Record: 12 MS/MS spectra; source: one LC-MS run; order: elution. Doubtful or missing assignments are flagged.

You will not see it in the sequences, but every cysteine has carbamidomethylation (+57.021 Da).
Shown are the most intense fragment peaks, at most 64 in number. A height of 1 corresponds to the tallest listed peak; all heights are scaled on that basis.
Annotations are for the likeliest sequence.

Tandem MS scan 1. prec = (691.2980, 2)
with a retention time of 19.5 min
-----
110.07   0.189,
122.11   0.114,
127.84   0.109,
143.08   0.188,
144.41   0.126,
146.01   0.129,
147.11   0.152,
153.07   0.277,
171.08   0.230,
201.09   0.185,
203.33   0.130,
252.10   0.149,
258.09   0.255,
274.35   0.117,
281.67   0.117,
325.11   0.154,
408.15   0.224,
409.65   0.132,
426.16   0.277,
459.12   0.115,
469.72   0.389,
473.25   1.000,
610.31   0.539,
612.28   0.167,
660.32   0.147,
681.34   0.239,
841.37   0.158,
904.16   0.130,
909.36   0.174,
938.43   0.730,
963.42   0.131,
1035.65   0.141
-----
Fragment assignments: y_4 = 473.25, y_5 = 610.31, y_6 = 681.34, y_7 = 841.37, y_8 = 938.43, y_8++ = 469.72, b_9 = 909.36, b_4-H2O = 325.11, b_5-H2O = 426.16, internal PC = 258.09, immonium H = 110.07
Match: (pyro)-QGSSTPCAHPNSR
ID confidence: fairly confident, 90%
Calculated monoisotopic mass: 1380.5841 Da
Bond coverage: 5 of 12
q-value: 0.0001
Residues whose order the peaks leave open: Q1-T5, P10-R13

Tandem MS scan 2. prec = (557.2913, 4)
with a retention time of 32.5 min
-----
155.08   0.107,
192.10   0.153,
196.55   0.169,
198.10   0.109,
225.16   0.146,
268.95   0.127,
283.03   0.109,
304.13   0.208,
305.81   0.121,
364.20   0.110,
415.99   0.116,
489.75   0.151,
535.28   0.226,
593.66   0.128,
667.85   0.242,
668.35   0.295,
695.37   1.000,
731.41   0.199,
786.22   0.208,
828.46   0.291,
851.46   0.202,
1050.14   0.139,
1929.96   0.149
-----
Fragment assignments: y_5 = 535.28, y_7 = 731.41, y_8 = 828.46
Match: RPSGQM(ox)RPDQTKPPVFGPSK
ID confidence: tentative, 60%
Alternatives: none of these - tentative, 40%

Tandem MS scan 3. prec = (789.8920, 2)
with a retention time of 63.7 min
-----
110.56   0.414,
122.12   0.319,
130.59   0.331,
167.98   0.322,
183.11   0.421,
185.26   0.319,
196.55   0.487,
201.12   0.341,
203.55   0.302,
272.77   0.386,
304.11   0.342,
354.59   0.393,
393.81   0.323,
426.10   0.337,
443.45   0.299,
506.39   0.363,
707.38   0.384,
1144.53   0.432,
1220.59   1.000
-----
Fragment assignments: y_6 = 707.38, y_11 = 1220.59, b_2 = 201.12, b_2-H2O = 183.11
Match: LSASPTAEDLAYANR
ID confidence: tentative, 60%
Alternatives: none of these - tentative, 40%

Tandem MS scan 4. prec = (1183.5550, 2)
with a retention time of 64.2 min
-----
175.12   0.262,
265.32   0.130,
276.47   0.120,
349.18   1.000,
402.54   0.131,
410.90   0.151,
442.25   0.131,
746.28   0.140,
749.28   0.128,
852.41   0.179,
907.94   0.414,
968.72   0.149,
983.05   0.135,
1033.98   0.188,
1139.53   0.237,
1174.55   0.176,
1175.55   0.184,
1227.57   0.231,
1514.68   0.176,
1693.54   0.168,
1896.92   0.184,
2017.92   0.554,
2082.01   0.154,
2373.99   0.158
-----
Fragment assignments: y_1 = 175.12, y_3 = 349.18, y_7 = 852.41, y_10 = 1139.53, y_15++ = 907.94, y_17++ = 1033.98, b_10 = 1227.57, b_13 = 1514.68, b_17 = 2017.92, parent-H2O++ = 1174.55
Match: LGEHDIYRNEGTEQFIDSSR
ID confidence: fairly confident, 90%
Calculated monoisotopic mass: 2365.0935 Da
Bond coverage: 6 of 19
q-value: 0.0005
Residues whose order the peaks leave open: L1-E3, H4-D5, I6-E10, G11-E13, Q14-D17

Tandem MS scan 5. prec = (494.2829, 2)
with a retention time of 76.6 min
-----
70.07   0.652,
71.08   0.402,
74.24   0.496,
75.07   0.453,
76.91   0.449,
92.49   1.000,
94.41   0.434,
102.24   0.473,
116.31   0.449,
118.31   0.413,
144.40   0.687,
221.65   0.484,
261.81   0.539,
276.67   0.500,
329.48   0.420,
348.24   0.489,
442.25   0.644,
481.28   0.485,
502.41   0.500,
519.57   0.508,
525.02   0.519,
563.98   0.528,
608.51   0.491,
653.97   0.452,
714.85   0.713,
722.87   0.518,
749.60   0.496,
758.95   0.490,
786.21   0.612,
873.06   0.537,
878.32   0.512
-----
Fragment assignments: b_4 = 442.25
Match: GDIRSALQK
ID confidence: tentative, 60%
Alternatives: none of these - tentative, 40%

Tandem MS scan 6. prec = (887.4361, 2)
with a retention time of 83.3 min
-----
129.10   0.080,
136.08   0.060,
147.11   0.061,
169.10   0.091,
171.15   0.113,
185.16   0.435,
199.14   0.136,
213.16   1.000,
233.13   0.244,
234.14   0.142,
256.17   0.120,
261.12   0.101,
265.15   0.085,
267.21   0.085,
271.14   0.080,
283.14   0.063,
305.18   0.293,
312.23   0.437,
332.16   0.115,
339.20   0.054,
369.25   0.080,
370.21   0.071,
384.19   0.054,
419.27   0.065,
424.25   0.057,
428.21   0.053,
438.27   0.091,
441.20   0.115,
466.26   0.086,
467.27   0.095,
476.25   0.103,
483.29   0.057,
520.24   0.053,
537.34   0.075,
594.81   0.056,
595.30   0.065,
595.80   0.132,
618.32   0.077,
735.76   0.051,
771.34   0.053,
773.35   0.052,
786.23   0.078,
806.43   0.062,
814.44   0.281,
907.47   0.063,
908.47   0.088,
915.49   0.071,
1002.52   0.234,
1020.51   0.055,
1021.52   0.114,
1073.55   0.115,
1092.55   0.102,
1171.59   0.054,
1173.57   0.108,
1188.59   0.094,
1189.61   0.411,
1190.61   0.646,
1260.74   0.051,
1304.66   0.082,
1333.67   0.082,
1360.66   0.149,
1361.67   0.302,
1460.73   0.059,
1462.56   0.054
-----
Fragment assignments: y_1 = 147.11, y_4 = 476.25, y_6 = 618.32, y_8 = 814.44, y_9 = 915.49, y_10 = 1002.52, y_11 = 1073.55, y_13 = 1333.67, b_4 = 441.20, y_1-H2O = 129.10, b_5-H2O = 520.24, immonium Y = 136.08
Match: (pyro)-QELSPYASTPVAASQNK
ID confidence: fairly confident, 90%
Calculated monoisotopic mass: 1772.8581 Da
Bond coverage: 8 of 16
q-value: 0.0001
Source protein: Zgc:162396 (zgc:162396, A0A671VYS5)
Residues whose order the peaks leave open: Q1-S4, P5-Y6, P10-V11, S14-N16

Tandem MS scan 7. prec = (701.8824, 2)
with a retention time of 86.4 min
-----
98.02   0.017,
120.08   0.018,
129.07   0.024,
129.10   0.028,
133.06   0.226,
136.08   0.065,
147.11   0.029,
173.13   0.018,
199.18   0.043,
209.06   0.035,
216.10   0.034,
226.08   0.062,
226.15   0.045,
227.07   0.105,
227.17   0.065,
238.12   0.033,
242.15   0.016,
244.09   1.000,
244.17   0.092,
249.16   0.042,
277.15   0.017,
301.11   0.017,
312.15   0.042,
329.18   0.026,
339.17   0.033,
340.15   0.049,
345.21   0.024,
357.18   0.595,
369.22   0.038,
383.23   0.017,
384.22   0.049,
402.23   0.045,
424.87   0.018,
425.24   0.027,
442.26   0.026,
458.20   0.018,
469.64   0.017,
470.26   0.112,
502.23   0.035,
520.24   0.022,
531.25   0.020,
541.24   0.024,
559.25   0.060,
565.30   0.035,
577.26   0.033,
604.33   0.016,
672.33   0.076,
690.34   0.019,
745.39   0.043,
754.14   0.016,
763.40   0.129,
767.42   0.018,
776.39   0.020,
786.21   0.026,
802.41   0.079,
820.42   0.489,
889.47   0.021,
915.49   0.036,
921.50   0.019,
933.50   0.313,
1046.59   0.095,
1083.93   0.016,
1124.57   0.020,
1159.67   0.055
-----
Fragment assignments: y_1 = 147.11, y_2 = 244.17, y_3 = 345.21, y_4 = 402.23, y_5 = 565.30, y_7 = 763.40, y_8 = 820.42, y_9 = 933.50, y_10 = 1046.59, y_11 = 1159.67, b_2 = 244.09, b_3 = 357.18, b_4 = 470.26, y_1-H2O = 129.10, y_2-H2O = 226.15, y_4-H2O = 384.22, y_7-H2O = 745.39, y_8-H2O = 802.41, y_9-H2O = 915.49, b_2-H2O = 226.08, b_2-NH3 = 227.07, b_3-H2O = 339.17, b_3-NH3 = 340.15, a_2 = 216.10, a_3 = 329.18, a_4 = 442.26, internal LL-CO = 199.18, internal LL = 227.17, internal QL = 242.15, internal PTYGT = 520.24, immonium Y = 136.08
Match: DQLLLGPTYGTPK
ID confidence: confident, 99%
Calculated monoisotopic mass: 1401.7504 Da
Bond coverage: 10 of 12
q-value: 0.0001
Source protein: Trifunctional enzyme subunit beta, mitochondrial (HADHB, A0A671VLM2)
Residues whose order the peaks leave open: D1-Q2, P7-T8

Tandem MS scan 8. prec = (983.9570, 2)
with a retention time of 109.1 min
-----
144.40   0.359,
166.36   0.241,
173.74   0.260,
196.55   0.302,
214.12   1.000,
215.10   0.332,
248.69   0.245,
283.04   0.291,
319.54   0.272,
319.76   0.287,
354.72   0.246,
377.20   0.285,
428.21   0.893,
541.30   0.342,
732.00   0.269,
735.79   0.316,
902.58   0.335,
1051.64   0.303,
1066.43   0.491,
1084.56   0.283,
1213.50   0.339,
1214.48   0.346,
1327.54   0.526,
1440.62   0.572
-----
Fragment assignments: y_3 = 377.20, y_9 = 1066.43, y_10 = 1213.50, y_11 = 1327.54, y_12 = 1440.62, b_2 = 214.12, b_4 = 428.21, internal VD = 215.10
Match: VNVDVINFGEEEMNTEK
ID confidence: fairly confident, 90%
Calculated monoisotopic mass: 1965.8990 Da
Bond coverage: 7 of 16
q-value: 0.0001
Source protein: 26S proteasome non-ATPase regulatory subunit 4 (PSMD4, A0A671X0C6)
Residues whose order the peaks leave open: V1-N2, V3-D4, G9-N14, T15-K17

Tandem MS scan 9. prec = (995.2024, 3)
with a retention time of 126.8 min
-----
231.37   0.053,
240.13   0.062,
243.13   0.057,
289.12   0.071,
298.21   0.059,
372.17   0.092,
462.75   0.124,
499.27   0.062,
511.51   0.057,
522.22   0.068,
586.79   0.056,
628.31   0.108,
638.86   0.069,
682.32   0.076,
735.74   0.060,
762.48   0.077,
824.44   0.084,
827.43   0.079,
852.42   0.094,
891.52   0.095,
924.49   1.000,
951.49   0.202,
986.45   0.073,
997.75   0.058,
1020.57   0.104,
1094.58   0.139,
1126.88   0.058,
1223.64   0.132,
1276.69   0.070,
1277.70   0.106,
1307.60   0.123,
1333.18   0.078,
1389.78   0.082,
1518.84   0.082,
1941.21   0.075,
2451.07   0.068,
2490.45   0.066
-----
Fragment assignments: y_7 = 827.43, y_8 = 924.49, y_8++ = 462.75, y_10 = 1094.58, y_11 = 1223.64, b_5 = 499.27, b_6 = 628.31, b_12 = 1276.69, b_12++ = 638.86, b_13 = 1389.78, b_14 = 1518.84, b_15++ = 824.44, internal IE = 243.13, internal IEE = 372.17, b_12 isotope = 1277.70
Match: AAVAWEPNKPLVIEEIEVAPPQANELR
ID confidence: fairly confident, 90%
Calculated monoisotopic mass: 2982.5815 Da
Bond coverage: 10 of 26
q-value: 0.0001
Source protein: Alcohol dehydrogenase 1 (LOC115566466, A0A671WN04)
Residues whose order the peaks leave open: A1-W5, P7-V12, V18-A19, P21-R27

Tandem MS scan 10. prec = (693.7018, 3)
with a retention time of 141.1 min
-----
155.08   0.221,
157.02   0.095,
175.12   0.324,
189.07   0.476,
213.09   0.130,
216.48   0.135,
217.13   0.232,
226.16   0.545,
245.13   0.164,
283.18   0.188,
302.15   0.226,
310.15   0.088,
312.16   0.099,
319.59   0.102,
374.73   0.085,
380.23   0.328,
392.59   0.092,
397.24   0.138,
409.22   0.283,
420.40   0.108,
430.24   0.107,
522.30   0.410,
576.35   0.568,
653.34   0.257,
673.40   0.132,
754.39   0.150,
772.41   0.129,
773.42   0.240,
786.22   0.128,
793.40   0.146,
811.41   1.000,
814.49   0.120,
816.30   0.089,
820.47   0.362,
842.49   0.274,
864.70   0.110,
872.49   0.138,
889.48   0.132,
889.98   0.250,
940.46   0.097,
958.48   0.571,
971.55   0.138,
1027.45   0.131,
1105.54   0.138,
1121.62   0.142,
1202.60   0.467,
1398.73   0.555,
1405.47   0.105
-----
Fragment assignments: y_1 = 175.12, y_3 = 409.22, y_4 = 522.30, y_5 = 653.34, y_6 = 754.39, y_7 = 811.41, y_8 = 958.48, y_9 = 1105.54, y_10 = 1202.60, y_12 = 1398.73, y_16++ = 889.48, b_2 = 189.07, b_3 = 302.15, b_11 = 1121.62, y_7-H2O = 793.40, y_8-H2O = 940.46, b_9-H2O++ = 430.24, internal PG = 155.08, internal PF-CO = 217.13, internal PK = 226.16, internal PF = 245.13, internal GPK = 283.18, internal PGPK = 380.23, internal PGPKPV = 576.35, y_16++ isotope = 889.98
Match: MGIPGPKPVPFFGTMLAYR
ID confidence: confident, 99%
Calculated monoisotopic mass: 2078.0845 Da
Bond coverage: 12 of 18
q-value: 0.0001
Residues whose order the peaks leave open: M1-G2, P4-K7, P8-V9, A17-Y18

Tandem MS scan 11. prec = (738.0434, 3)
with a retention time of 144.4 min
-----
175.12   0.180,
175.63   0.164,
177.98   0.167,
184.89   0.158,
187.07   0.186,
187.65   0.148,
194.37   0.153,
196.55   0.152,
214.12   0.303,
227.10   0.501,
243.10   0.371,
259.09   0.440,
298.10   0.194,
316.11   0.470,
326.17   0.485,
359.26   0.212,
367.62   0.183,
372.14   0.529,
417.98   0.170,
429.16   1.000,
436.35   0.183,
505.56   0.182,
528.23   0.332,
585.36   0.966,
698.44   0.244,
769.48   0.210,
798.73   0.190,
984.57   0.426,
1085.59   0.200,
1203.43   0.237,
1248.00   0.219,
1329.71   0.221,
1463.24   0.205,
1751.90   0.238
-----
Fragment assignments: y_3 = 359.26, y_5 = 585.36, y_6 = 698.44, y_7 = 769.48, y_9 = 984.57, y_12 = 1329.71, b_2 = 243.10, b_3 = 372.14, b_4 = 429.16, b_5 = 528.23, internal EG = 187.07, internal VN = 214.12, internal PE = 227.10, internal EE = 259.09, internal EEG-H2O = 298.10, internal EEG = 316.11, internal PEV = 326.17
Match: (ac)-AEEGVAAGGVMDVNTALPEVLK
ID confidence: fairly confident, 90%
Calculated monoisotopic mass: 2211.1093 Da
Bond coverage: 10 of 21
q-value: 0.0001
Source protein: 40S ribosomal protein S12 (RPS12, A0A671VYI1)
Residues whose order the peaks leave open: A1-E2, A6-V10, M11-V13, N14-T15, P18-E19, V20-K22

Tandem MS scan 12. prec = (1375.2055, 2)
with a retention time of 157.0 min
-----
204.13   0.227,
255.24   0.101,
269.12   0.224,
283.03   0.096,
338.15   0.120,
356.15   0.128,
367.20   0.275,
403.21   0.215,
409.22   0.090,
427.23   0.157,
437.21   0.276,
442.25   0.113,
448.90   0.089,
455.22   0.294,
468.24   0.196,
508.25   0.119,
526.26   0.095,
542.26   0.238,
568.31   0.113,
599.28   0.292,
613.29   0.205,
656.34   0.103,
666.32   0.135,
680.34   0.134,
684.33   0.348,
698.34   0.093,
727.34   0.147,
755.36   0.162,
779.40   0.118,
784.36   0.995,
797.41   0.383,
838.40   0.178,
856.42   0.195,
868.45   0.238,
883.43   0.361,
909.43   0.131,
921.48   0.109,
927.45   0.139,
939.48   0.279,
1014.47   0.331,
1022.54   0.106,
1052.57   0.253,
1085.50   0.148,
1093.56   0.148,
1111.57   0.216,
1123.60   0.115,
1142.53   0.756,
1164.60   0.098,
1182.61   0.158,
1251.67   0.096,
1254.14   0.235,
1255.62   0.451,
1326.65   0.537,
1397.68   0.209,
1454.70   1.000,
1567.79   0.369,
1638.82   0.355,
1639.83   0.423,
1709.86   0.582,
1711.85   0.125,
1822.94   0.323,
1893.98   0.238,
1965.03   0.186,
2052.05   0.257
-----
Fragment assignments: y_2 = 204.13, y_3 = 367.20, y_4 = 468.24, y_6 = 727.34, y_7 = 784.36, y_8 = 883.43, y_9 = 1014.47, y_10 = 1085.50, y_11 = 1142.53, y_12 = 1255.62, y_13 = 1326.65, y_14 = 1397.68, y_15 = 1454.70, y_16 = 1567.79, y_17 = 1638.82, y_18 = 1709.86, y_19 = 1822.94, y_20 = 1893.98, y_21 = 1965.03, y_22 = 2052.05, b_6 = 455.22, b_8 = 599.28, b_9 = 698.34, b_11 = 856.42, b_12 = 927.45, b_14 = 1111.57, b_15 = 1182.61, b_6-H2O = 437.21, b_9-H2O = 680.34, b_11-H2O = 838.40, b_12-H2O = 909.43, b_14-H2O = 1093.56, b_15-H2O = 1164.60, a_6 = 427.23, internal PGGG = 269.12, internal PGGGS = 356.15, y_17 isotope = 1639.83
Match: TAAPGGGSVSAAIAALGAALGAMVGQMTYGK
ID confidence: confident, 99%
Calculated monoisotopic mass: 2748.3939 Da
Bond coverage: 22 of 30
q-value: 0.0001
Source protein: Formimidoyltransferase-cyclodeaminase (FTCD, A0A671YZ77)
Residues whose order the peaks leave open: T1-G6, G7-S8, Q26-M27, G30-K31

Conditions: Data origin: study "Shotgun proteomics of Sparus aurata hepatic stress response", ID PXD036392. The sample under study is from Sparus aurata. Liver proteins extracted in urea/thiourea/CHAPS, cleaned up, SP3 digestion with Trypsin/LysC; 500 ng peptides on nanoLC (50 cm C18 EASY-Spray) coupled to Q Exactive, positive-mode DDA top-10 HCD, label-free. Conditions of this sample: material: liver; trial: hypoxia; time: 48 h. The proteins were cleaved with trypsin. Instrument for these spectra: Q Exactive.